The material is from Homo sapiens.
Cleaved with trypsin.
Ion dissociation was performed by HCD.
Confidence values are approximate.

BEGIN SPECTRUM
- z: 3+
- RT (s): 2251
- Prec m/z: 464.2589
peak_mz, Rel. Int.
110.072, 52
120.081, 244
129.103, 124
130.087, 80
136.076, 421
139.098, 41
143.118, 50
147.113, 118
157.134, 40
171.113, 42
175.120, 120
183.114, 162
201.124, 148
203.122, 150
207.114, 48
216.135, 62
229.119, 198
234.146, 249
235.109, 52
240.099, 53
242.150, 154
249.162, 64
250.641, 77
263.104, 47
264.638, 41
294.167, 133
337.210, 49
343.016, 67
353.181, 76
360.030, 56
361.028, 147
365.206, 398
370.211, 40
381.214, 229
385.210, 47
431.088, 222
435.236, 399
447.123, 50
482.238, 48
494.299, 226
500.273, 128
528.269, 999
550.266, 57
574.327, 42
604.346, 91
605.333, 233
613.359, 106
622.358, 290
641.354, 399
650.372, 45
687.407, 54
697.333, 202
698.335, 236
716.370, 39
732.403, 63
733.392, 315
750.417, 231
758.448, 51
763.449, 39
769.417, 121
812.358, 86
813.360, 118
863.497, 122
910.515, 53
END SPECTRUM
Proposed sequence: RHAYLQQLFSK
Chance of being right: 0.99
Mods: none | Formula: C64H99N19O16 | Calculated mass: 1389.7517 Da | Mass error: +2.3 ppm | Share of listed intensity explained: 64% | Cleavages seen: 9 of 10 | Source protein: Chondroitin sulfate synthase 3 (CHSY3, Q70JA7) | Protein positions: 559-569 | Protein's organism: Homo sapiens | Observed mass: 1389.755 Da | Order taken from the database: R1-H2
Annotated peaks: 147.113 (y1) | 234.146 (y2) | 381.214 (y3) | 494.299 (y4) | 622.358 (y5) | 750.417 (y6) | 863.497 (y7) | 294.167 (b2) | 365.206 (b3) | 528.269 (b4) | 264.638 (b4^2+) | 641.354 (b5) | 769.417 (b6) | 385.210 (b6^2+) | 129.103 (y1-H2O) | 130.087 (y1-NH3) | 216.135 (y2-H2O) | 604.346 (y5-H2O) | 605.333 (y5-NH3) | 732.403 (y6-H2O) | 733.392 (y6-NH3) | 337.210 (a3) | 500.273 (a4) | 613.359 (a5) | 207.114 (int(AY-CO)) | 235.109 (int(AY)) | 242.150 (int(LQ)) | 370.211 (int(LQQ)) | 110.072 (H immonium) | 120.081 (F immonium) | 136.076 (Y immonium)